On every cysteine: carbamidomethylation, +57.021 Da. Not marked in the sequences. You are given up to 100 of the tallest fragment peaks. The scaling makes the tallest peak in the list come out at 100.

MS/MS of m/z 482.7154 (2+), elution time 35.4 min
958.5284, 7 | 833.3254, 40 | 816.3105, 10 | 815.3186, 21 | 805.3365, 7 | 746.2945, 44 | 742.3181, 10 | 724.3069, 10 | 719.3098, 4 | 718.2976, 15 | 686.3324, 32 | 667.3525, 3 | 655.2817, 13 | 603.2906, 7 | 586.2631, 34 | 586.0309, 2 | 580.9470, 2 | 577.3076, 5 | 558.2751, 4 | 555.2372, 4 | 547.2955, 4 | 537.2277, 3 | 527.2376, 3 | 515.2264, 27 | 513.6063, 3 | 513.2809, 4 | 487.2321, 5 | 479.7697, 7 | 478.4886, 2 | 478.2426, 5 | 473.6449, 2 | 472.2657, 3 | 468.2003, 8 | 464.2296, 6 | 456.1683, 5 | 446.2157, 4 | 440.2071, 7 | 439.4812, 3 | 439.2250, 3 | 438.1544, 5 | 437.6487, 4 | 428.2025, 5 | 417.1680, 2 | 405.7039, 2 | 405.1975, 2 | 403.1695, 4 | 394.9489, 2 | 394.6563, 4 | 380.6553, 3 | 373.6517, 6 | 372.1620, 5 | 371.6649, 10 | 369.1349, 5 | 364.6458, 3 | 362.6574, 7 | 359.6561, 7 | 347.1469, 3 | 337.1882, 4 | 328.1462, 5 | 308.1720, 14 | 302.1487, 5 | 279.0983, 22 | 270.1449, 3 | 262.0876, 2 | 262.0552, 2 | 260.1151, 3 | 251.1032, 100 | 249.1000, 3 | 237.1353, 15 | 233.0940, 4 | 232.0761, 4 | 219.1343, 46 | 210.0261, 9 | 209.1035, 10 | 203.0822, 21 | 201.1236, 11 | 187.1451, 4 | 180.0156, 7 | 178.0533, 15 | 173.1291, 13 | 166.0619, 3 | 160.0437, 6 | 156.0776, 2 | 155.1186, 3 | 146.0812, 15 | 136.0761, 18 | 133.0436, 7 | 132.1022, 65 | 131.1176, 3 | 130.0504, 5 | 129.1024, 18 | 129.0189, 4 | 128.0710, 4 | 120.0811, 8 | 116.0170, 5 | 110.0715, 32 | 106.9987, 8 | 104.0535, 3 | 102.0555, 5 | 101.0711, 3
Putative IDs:
- DYVHACSL (confidence 98%)
Mods: only the fixed ones
Calculated mass: 963.4120 Da
Error: +4.4 ppm
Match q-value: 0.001
Observed mass: 963.416 Da
Order not shown by the fragments: D1-Y2, V3-H4
Assigned peaks: 110.0715 = imm. H, 132.1022 = y1, 133.0436 = imm. C(cam), 136.0761 = imm. Y, 201.1236 = y2-H2O, 209.1035 = internal HA, 219.1343 = y2, 232.0761 = internal AC, 237.1353 = internal VH, 251.1032 = a2, 279.0983 = b2, 308.1720 = internal VHA, 364.6458 = b6-H2O^2+, 369.1349 = internal HAC, 373.6517 = b6^2+, 417.1680 = b7^2+, 456.1683 = internal HACS, 468.2003 = internal VHAC, 487.2321 = a4, 515.2264 = b4, 586.2631 = b5, 686.3324 = y6, 718.2976 = a6, 746.2945 = b6, 805.3365 = a7, 815.3186 = b7-H2O, 833.3254 = b7

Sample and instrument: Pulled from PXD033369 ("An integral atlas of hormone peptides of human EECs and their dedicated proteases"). Organism(s): Homo sapiens. The sample: genotype: wild type. Which protease was used? None; the peptides were measured undigested. Note that the instrument was Orbitrap Exploris 480.